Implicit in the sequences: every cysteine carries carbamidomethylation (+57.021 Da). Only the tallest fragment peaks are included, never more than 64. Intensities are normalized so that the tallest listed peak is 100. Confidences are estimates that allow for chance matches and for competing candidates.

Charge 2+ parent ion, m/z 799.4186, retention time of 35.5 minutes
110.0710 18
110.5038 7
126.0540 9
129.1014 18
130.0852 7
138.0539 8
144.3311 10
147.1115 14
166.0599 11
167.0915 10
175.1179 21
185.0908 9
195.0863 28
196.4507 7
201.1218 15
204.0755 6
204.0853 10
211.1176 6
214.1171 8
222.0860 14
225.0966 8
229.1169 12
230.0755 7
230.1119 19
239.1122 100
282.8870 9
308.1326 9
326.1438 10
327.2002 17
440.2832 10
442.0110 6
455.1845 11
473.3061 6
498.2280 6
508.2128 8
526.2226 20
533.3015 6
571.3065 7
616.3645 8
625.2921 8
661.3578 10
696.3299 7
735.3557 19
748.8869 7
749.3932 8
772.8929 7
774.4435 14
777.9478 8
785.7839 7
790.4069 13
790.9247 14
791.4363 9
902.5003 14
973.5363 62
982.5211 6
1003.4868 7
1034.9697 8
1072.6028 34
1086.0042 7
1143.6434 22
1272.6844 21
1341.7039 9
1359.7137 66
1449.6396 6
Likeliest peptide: THSEAVAQLQATSVR - almost certain
Chemical formula: C66H112N22O24 | Mass error: +0.4 ppm | Matched intensity: 57% | Bond coverage: 11 of 14 | Source protein: CAP-Gly domain containing linker protein 1 (CLIP1, A0A671VVG4) | Measured neutral mass: 1596.823 Da
Annotated peaks:
- y1, 175.1179
- y5, 533.3015
- y6, 661.3578
- y7, 774.4435
- y8, 902.5003
- y9, 973.5363
- y10, 1072.6028
- y11, 1143.6434
- y12, 1272.6844
- y13, 1359.7137
- y14 2+, 748.8869
- b2, 239.1122
- b3, 326.1438
- b4, 455.1845
- b5, 526.2226
- b6, 625.2921
- b7, 696.3299
- y13-H2O, 1341.7039
- b3-H2O, 308.1326
- b5-H2O, 508.2128
- a2, 211.1176
- a5, 498.2280
- prec-H2O 2+, 790.4069
- HS internal, 225.0966
- immonium H, 110.0710
- y14 2+ isotope, 749.3932

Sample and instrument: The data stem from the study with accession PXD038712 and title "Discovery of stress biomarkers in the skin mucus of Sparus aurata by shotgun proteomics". Species of origin: Sparus aurata. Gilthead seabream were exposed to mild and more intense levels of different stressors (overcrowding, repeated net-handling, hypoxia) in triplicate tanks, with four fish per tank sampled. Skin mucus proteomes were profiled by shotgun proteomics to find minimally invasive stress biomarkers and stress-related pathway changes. The sample: material: skin mucus; treatment: hypoxia. Digestion was done with trypsin. Measured on Q Exactive.